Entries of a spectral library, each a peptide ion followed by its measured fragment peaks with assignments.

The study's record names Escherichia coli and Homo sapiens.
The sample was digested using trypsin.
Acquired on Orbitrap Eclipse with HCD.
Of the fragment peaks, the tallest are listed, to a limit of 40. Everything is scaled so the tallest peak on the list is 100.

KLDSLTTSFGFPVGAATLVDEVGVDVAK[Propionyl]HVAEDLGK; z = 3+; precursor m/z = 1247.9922
• [120.081, 14] = immonium F
• [129.102, 14] = y1-H2O
• [136.075, 14]
• [181.551, 100]
• [204.134, 16] = y2
• [254.150, 19] = internal-PVG
• [317.218, 21] = y3
• [325.187, 15] = internal-PVGA
• [380.164, 16]
• [396.225, 11] = internal-PVGAA
• [437.186, 11]
• [557.330, 13] = b5
• [632.325, 25] = y6
• [731.393, 12] = y7
• [737.370, 13]
• [741.415, 10] = b7-H2O
• [747.401, 18] = y14++
• [763.410, 10]
• [776.468, 15]
• [796.933, 12]
• [808.405, 12]
• [862.478, 13]
• [868.451, 31] = y8
• [975.518, 10] = b9-H2O
• [993.522, 10] = b9
• [1050.552, 13] = b10
• [1051.535, 11]
• [1052.568, 16] = y9
• [1123.609, 22] = y10
• [1179.602, 13] = b11-H2O
• [1197.615, 62] = b11
• [1222.680, 18] = y11
• [1273.180, 19] = y25++
• [1337.707, 33] = y12
• [1436.763, 14] = y13
• [1483.746, 10]
• [1493.795, 57] = y14
• [1592.866, 28] = y15
• [1593.838, 25]
• [1836.919, 19] = y17
Estimated confidence: 90%